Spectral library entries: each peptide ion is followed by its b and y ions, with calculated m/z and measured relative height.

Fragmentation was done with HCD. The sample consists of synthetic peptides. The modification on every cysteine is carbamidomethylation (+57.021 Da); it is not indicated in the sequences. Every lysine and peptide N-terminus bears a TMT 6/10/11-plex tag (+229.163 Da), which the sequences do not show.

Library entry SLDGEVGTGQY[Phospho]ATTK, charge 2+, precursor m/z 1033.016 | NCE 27
#1 ion at 317.202, 7 b1
#2 ion at 376.276, 19 y1
#3 ion at 430.286, 9 b2
#4 ion at 477.323, 8 y2
#5 ion at 545.313, 100 b3
#6 ion at 578.371, 9 y3
#7 ion at 602.335, 4 b4
#8 ion at 649.408, 7 y4
#9 ion at 731.377, 27 b5
#10 ion at 830.446, 32 b6
#11 ion at 887.467, 10 b7
#12 ion at 892.438, 5 y5
#13 ion at 988.515, 15 b8
#14 ion at 1045.536, 5 b9
#15 ion at 1077.518, 14 y7
#16 ion at 1178.566, 8 y8
#17 ion at 1235.587, 23 y9
#18 ion at 1334.656, 11 y10
#19 ion at 1520.719, 47 y12

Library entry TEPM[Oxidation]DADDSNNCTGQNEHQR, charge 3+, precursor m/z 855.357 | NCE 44
#1 ion at 175.119, 24 y1
#2 ion at 220.622, 1 y3^2
#3 ion at 303.178, 19 y2
#4 ion at 331.218, 23 b1
#5 ion at 440.236, 26 y3
#6 ion at 460.260, 100 b2
#7 ion at 557.313, 11 b3
#8 ion at 569.279, 7 y4
#9 ion at 683.322, 11 y5
#10 ion at 704.349, 6 b4
#11 ion at 811.381, 3 y6
#12 ion at 819.376, 13 b5
#13 ion at 868.402, 20 y7
#14 ion at 890.413, 2 b6
#15 ion at 969.450, 13 y8
#16 ion at 1005.440, 2 b7
#17 ion at 1120.467, 2 b8
#18 ion at 1129.480, 6 y9
#19 ion at 1243.523, 3 y10

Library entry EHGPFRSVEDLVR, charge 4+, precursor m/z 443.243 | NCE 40
#1 ion at 175.119, 52 y1
#2 ion at 248.639, 40 b2^2
#3 ion at 274.187, 17 y2
#4 ion at 277.150, 6 b3^2
#5 ion at 318.510, 3 b6^3
#6 ion at 325.677, 2 b4^2
#7 ion at 359.213, 100 b1
#8 ion at 387.271, 39 y3
#9 ion at 399.211, 2 b5^2
#10 ion at 477.261, 6 b6^2
#11 ion at 487.275, 5 y8^2
#12 ion at 496.272, 14 b2
#13 ion at 502.298, 19 y4
#14 ion at 520.777, 2 b7^2
#15 ion at 553.293, 13 b3
#16 ion at 560.809, 13 y9^2
#17 ion at 570.312, 1 b8^2
#18 ion at 609.336, 15 y10^2
#19 ion at 631.341, 10 y5
#20 ion at 634.833, 2 b9^2
#21 ion at 637.846, 10 y11^2
#22 ion at 692.346, 9 b10^2
#23 ion at 730.409, 4 y6
#24 ion at 798.423, 1 b12^2
#25 ion at 817.441, 15 y7

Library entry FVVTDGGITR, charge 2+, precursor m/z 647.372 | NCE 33
#1 ion at 175.119, 21 y1
#2 ion at 377.239, 25 b1
#3 ion at 476.307, 26 b2
#4 ion at 503.294, 100 y5
#5 ion at 575.375, 18 b3
#6 ion at 618.321, 14 y6
#7 ion at 676.423, 12 b4
#8 ion at 719.368, 9 y7
#9 ion at 791.450, 51 b5
#10 ion at 818.437, 13 y8
#11 ion at 848.472, 3 b6
#12 ion at 905.493, 16 b7
#13 ion at 917.505, 21 y9
#14 ion at 1018.577, 11 b8
#15 ion at 1119.625, 6 b9

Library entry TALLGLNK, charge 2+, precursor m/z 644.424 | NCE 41
#1 ion at 331.218, 56 b1
#2 ion at 376.276, 40 y1
#3 ion at 402.255, 100 b2
#4 ion at 490.319, 39 y2
#5 ion at 515.339, 85 b3
#6 ion at 603.403, 13 y3
#7 ion at 628.423, 33 b4
#8 ion at 660.424, 51 y4
#9 ion at 685.445, 35 b5
#10 ion at 773.508, 30 y5
#11 ion at 798.529, 13 b6
#12 ion at 886.592, 14 y6
#13 ion at 912.572, 8 b7
#14 ion at 957.629, 14 y7